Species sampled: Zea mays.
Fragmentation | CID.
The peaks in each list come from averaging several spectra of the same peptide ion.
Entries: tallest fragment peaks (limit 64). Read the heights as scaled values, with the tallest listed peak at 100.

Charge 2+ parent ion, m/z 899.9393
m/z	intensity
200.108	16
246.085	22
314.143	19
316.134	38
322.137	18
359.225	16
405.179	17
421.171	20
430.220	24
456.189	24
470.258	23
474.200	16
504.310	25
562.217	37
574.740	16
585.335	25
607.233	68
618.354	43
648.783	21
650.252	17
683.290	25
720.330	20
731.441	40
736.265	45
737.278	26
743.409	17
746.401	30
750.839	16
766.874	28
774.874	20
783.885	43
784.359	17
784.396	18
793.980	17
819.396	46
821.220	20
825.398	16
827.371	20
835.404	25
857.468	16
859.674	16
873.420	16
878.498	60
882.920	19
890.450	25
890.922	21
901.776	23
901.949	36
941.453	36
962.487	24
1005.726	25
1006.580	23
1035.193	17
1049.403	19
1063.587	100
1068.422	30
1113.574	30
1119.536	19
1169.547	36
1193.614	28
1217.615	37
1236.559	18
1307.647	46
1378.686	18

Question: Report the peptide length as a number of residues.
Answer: Peptide length = 16 residues.

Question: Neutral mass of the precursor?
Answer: 1797.864 Da; that is (m/z − 1.00728) times 2.

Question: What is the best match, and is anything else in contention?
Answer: {"MTTSADEGQFLNMLIK": "99%"}

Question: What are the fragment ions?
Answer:
316.134  b(3)-H2O
421.171  b(4)
474.200  b(5)-H2O
504.310  y(4)
607.233  b(6)
618.354  y(5)
731.441  y(6)
736.265  b(7)
737.278  b(7) isotope
774.874  y(14)-H2O(2+)
783.885  y(14)(2+)
784.396  y(14)(2+) isotope
825.398  y(15)-H2O(2+)
878.498  y(7)
890.922  parent-H2O(2+)
1006.580  y(8)
1063.587  y(9)
1068.422  b(10)
1307.647  y(11)
1378.686  y(12)

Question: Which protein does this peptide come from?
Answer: Caffeoyl-CoA O-methyltransferase 2 (CCOAOMT2, Q9XGD5), residues 78 to 93 (not unique: other genes encoding it, 1).

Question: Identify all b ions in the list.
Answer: b4, b6, b7 and b10.

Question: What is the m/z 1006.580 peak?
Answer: m/z 1006.580 = y(8); the last 8 residues (QFLNMLIK), charge 1+.

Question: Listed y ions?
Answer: y4, y5, y6, y7, y8, y9, y11, y12 and y14.